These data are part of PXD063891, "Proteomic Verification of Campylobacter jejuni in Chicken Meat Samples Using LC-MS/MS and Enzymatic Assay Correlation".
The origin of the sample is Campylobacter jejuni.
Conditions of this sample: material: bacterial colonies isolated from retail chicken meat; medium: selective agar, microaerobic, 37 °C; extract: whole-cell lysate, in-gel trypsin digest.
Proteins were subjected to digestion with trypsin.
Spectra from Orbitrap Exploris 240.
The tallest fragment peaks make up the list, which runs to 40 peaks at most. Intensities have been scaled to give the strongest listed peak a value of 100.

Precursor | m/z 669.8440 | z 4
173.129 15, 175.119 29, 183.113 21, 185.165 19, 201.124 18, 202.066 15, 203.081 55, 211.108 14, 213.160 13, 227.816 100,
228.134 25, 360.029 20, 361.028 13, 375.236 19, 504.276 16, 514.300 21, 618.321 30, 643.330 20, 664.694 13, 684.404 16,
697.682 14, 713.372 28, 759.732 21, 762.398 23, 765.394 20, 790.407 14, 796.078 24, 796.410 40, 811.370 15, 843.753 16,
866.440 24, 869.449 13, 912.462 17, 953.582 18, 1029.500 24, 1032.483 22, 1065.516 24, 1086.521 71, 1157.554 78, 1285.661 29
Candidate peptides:
1) LNGDTGRNIFGFVKAGYTFNETVR | 0.99
PTMs: none
Chemical formula: C120H182N34O36
Calculated mass: 2675.3456 Da
Mass error: +0.5 ppm
Intensity explained: 48%
Cleavages seen: 12 of 23
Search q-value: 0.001
Peak labels:
* 173.129 = internal TV-CO
* 175.119 = y1
* 183.113 = internal TV-H2O
* 201.124 = internal TV
* 211.108 = b2-NH3
* 228.134 = b2
* 375.236 = y3
* 504.276 = y4
* 618.321 = y5
* 643.330 = y11 2+
* 759.732 = y20 3+
* 765.394 = y6
* 811.370 = b8-NH3
* 866.440 = y7
* 1029.500 = y8
* 1086.521 = y9
* 1157.554 = y10
* 1285.661 = y11